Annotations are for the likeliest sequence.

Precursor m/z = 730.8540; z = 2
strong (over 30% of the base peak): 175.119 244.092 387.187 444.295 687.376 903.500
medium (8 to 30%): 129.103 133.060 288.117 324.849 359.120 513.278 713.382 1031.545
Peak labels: 175.119 y1 | 244.092 b2 | 359.120 b3 | 903.500 y7 | 1031.545 y9
Potential peptides:
1) DQDAGAPEFLELR: high
Modifications: none; Formula: C63H97N17O23; Explained intensity: 57%; Bonds covered: 5 of 12; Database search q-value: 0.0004; Precursor neutral mass: 1459.693 Da

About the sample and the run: Protease: trypsin. Which instrument? Q Exactive HF.